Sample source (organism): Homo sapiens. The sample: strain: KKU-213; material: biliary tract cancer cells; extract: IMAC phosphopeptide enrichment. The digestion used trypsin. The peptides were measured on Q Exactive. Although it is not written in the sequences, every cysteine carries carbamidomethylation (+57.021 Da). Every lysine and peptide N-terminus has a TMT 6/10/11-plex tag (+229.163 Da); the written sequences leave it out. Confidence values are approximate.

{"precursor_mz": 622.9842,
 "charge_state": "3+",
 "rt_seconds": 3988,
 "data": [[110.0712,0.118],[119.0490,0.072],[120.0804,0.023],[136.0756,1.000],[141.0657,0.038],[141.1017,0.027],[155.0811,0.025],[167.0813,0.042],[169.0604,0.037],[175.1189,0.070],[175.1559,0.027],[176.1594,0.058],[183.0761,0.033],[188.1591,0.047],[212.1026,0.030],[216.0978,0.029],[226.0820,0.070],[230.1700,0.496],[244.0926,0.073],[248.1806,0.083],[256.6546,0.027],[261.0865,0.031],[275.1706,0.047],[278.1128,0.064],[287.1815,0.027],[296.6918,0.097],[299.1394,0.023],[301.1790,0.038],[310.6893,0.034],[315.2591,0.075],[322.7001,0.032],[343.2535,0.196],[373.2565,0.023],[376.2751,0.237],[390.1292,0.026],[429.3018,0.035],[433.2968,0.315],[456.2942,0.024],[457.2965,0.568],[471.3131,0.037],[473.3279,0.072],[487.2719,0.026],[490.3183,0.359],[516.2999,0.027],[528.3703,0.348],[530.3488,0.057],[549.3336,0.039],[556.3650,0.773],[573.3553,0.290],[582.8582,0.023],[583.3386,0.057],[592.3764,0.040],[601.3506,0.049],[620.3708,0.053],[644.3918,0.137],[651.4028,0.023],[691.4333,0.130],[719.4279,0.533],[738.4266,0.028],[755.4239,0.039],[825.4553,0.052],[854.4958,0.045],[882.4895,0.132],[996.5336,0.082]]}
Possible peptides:
1. INVYYNEAT(ph)GGK	0.99
PTMs: phosphorylation on T9 | Chemical formula: C75[13C]8H130N17[15N]2O27P | Theoretical neutral mass: 1865.9330 Da | Precursor error: -1.2 ppm | Order taken from the database: E7-T9
Annotation:
136.0756 immonium Y
216.0978 NE-CO internal
226.0820 NE-H2O internal
230.1700 whole tag
244.0926 NE internal
278.1128 YN internal
287.1815 y4-H3PO4^2+
315.2591 a1
322.7001 y5-H3PO4^2+
343.2535 b1
376.2751 y1
429.3018 a2
433.2968 y2
457.2965 b2
490.3183 y3
528.3703 a3
556.3650 b3
573.3553 y4-H3PO4
644.3918 y5-H3PO4
691.4333 a4
719.4279 b4
854.4958 a5
882.4895 b5
996.5336 b6